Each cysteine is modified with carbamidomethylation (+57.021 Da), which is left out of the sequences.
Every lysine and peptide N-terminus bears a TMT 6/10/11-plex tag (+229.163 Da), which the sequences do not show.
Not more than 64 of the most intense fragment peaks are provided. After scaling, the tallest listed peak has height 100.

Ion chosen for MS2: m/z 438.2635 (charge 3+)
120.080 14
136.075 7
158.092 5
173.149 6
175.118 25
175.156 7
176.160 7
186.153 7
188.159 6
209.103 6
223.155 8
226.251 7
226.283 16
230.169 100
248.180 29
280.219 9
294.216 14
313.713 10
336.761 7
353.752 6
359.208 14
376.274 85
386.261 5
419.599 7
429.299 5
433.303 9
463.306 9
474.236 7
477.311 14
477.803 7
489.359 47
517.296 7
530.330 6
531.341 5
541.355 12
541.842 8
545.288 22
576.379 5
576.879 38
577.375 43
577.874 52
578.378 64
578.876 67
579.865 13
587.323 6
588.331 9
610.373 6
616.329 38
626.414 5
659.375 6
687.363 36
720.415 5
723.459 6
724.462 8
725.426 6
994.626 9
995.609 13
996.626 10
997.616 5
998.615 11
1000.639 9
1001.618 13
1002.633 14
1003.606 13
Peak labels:
376.274: y(1) +K
489.359: y(2) +I
626.414: y(3) +H
313.713: y(3)++
359.208: b(1) +E
545.288: b(2) +W
616.329: b(3) +A
687.363: b(4) +A
517.296: a(2)
588.331: a(3)
230.169: whole tag
Peptide call: EWAAHIK, very likely, 95%
Formula: C56[13C]8H99N13[15N]2O14
Theoretical neutral mass: 1311.7705 Da
Protein match: tRNA dimethylallyltransferase (TRIT1, Q9H3H1)
Taxon: Homo sapiens

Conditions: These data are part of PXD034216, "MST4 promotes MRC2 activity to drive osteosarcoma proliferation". Taxonomy: Homo sapiens. The sample: strain: SaOS-2; material: osteosarcoma cells; tmt mix: MST4 overexpression and empty vector control, three replicates each. The protease here was trypsin. Which instrument and fragmentation? Orbitrap Fusion and HCD.